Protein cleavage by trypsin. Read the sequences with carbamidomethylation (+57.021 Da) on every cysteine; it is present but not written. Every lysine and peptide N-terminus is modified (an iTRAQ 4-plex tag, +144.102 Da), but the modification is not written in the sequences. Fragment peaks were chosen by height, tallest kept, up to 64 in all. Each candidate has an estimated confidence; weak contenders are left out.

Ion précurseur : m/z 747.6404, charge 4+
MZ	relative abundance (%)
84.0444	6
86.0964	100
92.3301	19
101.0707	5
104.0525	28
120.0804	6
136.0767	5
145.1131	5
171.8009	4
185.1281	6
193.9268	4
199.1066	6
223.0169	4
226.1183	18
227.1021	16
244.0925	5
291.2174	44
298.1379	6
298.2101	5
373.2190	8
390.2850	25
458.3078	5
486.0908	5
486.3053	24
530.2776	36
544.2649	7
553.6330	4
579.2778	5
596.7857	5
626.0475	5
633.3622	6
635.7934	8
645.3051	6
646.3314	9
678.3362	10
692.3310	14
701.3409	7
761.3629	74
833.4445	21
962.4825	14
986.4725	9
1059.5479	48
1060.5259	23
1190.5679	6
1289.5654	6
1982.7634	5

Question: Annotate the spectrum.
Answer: 86.0964 imm L/I | 761.3629 b(5) | 1059.5479 y(8) | 291.2174 y(1) | 530.2776 y(8)++ | 104.0525 imm M | 390.2850 y(2) | 486.3053 b(3) | 833.4445 y(6) | 226.1183 int. PQ | 227.1021 int. PE | 962.4825 y(7) | 986.4725 b(7) | 646.3314 b(4) | 373.2190 b(2) | 633.3622 y(4) | 298.1379 int. PEA | 84.0444 imm E-H2O | 1190.5679 y(9) | 185.1281 int. LA | 199.1066 int. PE-CO | 458.3078 a(3) | 298.2101 int. LLA | 101.0707 imm Q | 244.0925 int. EN

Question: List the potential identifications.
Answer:
#1 DLLCDPQTSGGLLLAVMPEAENEVK (0.99)

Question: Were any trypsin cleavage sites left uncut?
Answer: The peptide contains none.

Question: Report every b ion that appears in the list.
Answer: b2, b3, b4, b5 and b7.

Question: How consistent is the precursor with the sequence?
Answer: By calculation the m/z is 747.6382, which means an error of +3.0 ppm.

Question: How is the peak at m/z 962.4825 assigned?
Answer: The peak at m/z 962.4825 is assigned to y(7), which represents the last 7 residues (EAENEVK), charge 1+.